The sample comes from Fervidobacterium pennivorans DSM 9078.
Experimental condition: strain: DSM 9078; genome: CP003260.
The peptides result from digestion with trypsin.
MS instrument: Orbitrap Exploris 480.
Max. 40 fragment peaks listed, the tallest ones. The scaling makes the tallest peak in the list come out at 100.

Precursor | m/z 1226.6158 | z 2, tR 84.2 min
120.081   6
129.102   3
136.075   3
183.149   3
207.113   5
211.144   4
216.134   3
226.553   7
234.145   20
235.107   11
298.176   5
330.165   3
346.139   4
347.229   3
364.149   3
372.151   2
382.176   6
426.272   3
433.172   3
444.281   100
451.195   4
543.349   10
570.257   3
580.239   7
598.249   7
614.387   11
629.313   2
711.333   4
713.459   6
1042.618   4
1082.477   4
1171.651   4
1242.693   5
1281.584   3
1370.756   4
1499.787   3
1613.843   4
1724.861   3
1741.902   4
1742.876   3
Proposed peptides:
  AYFSEIQNEQAETDIVAVPLSK (prob. 99%)
Modifications: none
Precursor mass error: +0.0 ppm
Explained intensity: 95%
Bond coverage: 16 of 21
Source protein: Carbohydrate ABC transporter membrane protein 2, CUT1 family (Ferpe_0195, H9UA03)
Protein's organism: Fervidobacterium pennivorans
Observed mass: 2451.217 Da
Annotated peaks: y2 (234.145), y3 (347.229), y4 (444.281), y5 (543.349), y6 (614.387), y7 (713.459), y10 (1042.618), y11 (1171.651), y12 (1242.693), y13 (1370.756), y14 (1499.787), y15 (1613.843), y16 (1741.902), b2 (235.107), b3 (382.176), b5 (598.249), b6 (711.333), b9 (1082.477), b11 (1281.584), y1-H2O (129.102), y2-H2O (216.134), y4-H2O (426.272), y16-NH3 (1724.861), b4-H2O (451.195), b5-H2O (580.239), a2 (207.113), a5 (570.257), internal PL-CO (183.149), internal PL (211.144), internal PLS (298.176), internal SEI (330.165), internal FSE-H2O (346.139), internal FSE (364.149), internal QNE (372.151), F immonium (120.081), Y immonium (136.075)